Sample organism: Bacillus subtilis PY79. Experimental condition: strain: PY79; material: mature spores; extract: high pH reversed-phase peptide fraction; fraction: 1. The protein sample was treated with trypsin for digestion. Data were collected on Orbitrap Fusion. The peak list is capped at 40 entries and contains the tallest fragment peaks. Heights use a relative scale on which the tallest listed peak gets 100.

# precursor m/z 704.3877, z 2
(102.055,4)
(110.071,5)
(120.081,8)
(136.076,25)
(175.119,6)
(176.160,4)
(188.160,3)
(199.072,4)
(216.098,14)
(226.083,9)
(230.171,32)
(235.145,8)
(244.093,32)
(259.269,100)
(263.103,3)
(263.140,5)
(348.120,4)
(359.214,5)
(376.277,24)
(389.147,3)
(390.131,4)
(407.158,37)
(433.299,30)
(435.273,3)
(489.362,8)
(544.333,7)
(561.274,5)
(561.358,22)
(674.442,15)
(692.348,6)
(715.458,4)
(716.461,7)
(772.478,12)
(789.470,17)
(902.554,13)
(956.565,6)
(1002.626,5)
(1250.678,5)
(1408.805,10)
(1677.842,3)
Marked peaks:
102.06,E immonium
136.08,Y immonium
216.10,a2
226.08,b2-H2O
230.17,cleaved tag
235.15,YV-CO internal
244.09,b2
263.14,YV internal
376.28,y1
389.15,b3-H2O
390.13,b3-NH3
407.16,b3
433.30,y2
544.33,y3-NH3
561.36,y3
674.44,y4
789.47,y5
902.55,y6
Possible identities:
1. NEYVLDIQGK[TMT6plex], probability 99%
Elemental formula: C60[13C]4H103N14[15N]O20; Intensity explained: 59%; Backbone bonds with an ion: 8 of 9; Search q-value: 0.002; Protein's organism: Bacillus subtilis; Measured neutral mass: 1406.761 Da; Residues the ladder does not order: N1-E2